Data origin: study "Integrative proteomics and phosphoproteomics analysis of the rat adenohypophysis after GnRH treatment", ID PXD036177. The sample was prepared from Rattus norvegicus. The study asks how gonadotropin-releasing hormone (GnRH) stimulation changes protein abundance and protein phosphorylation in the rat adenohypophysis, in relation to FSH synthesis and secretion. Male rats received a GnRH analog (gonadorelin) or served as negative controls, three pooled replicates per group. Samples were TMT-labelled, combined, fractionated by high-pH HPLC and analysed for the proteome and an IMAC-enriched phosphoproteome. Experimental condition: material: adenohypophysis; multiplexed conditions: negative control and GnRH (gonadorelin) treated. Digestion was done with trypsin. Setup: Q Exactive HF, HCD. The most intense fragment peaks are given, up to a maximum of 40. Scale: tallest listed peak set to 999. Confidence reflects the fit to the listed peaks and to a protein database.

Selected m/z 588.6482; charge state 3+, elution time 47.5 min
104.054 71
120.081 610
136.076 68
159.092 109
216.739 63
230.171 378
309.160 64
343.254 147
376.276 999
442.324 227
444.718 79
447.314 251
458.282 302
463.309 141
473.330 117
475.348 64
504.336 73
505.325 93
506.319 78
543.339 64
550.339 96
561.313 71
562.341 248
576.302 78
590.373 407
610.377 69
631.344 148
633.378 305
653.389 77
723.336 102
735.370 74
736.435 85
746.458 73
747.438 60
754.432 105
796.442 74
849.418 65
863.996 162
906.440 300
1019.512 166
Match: [TMT6plex]-LYFTFQDDEK[TMT6plex]
Probability: 0.99
Molecular formula: C77[13C]8H124N14[15N]2O24
Monoisotopic mass: 1762.9183 Da
Error: +2.5 ppm
Matched intensity: 40%
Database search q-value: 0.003
Protein match: 3-phosphoinositide-dependent protein kinase 1 (Pdpk1, O55173)
Measured neutral mass: 1762.923 Da
Order not shown by the fragments: F5-Q6
Annotation:
376.276,y1
505.325,y2
735.370,y4
343.254,b1
506.319,b2
653.389,b3
754.432,b4
736.435,b4-H2O
120.081,immonium F
136.076,immonium Y
230.171,cleaved tag